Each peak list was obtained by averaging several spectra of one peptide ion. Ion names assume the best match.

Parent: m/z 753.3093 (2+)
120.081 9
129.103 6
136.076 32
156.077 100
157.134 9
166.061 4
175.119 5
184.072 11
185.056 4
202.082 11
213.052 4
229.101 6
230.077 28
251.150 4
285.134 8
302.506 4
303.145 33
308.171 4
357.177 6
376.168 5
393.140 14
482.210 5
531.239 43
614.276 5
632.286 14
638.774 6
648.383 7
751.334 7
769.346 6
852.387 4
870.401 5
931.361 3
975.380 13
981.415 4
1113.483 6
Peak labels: y1 +H = 156.077, y2 +F = 303.145, y4 +PM = 531.239, y5 +T = 632.286, y6 +H = 769.346, y7 +T = 870.401, y9 +DQ = 1113.483, y10++ +Y = 638.774, b2 +ND = 230.077, b3 +Y = 393.140, b8 = 975.380, y2-H2O = 285.134, y5-H2O = 614.276, y6-H2O = 751.334, y6-H2O++ = 376.168, y7-H2O = 852.387, b2-NH3 = 213.052, a2 = 202.082, PM internal = 229.101, Imm-F = 120.081, Imm-Y = 136.076
Top hit: NDYDQTHTPMFH
Confidence: very strong
Mods: none | Calculated monoisotopic mass: 1504.6041 Da

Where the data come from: The sample was prepared from Escherichia coli. Precursors were fragmented using HCD.